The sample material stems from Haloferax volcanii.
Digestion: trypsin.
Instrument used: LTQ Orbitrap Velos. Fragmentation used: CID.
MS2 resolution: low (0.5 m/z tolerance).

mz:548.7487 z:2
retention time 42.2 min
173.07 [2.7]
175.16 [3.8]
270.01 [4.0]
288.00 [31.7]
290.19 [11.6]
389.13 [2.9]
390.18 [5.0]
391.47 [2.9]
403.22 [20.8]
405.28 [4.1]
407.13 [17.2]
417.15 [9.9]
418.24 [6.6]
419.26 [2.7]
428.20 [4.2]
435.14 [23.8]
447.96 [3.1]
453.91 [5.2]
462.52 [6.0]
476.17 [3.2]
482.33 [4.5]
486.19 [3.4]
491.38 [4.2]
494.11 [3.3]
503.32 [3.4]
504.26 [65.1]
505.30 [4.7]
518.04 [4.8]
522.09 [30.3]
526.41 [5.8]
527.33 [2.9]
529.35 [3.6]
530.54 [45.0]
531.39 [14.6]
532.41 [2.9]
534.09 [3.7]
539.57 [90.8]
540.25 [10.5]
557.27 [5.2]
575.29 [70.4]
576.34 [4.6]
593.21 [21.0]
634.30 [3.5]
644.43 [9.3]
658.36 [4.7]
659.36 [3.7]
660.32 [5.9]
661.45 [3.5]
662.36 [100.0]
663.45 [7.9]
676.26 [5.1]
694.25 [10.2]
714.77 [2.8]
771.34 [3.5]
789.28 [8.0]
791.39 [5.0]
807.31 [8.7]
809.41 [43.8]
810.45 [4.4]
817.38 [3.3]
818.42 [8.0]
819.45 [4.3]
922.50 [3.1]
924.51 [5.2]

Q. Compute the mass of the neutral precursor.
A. Using (m/z − 1.00728) × 2, the mass is 1095.483 Da.

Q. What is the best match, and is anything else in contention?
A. {"DGDFSATLDR": 0.99}

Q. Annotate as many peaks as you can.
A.
| m/z | ion |
|---|---|
| 662.36 | y6 |
| 539.57 | prec-H2O²⁺ |
| 575.29 | y5 |
| 504.26 | y4 |
| 809.41 | y7 |
| 288.00 | b3 |
| 522.09 | b5 |
| 435.14 | b4 |
| 593.21 | b6 |
| 403.22 | y3 |
| 407.13 | a4 |
| 290.19 | y2 |
| 694.25 | b7 |
| 417.15 | b4-H2O |
| 807.31 | b8 |
| 789.28 | b8-H2O |
| 663.45 | y6 isotope |
| 557.27 | y5-H2O |
| 924.51 | y8 |
| 676.26 | b7-H2O |
| 791.39 | y7-H2O |
| 505.30 | y4 isotope |
| 576.34 | y5 isotope |
| 810.45 | y7 isotope |
| 270.01 | b3-H2O |
| 175.16 | y1 |
| 922.50 | b9 |
| 173.07 | b2 |

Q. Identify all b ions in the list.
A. b2, b3, b4, b5, b6, b7, b8 and b9.

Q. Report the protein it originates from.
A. Circ1 (JK351_00520, C7DU18), residues 99 to 108.

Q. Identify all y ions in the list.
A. y1, y2, y3, y4, y5, y6, y7 and y8.

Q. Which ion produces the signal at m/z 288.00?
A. What appears at m/z 288.00 is b3, namely the first 3 residues (DGD), charge 1+.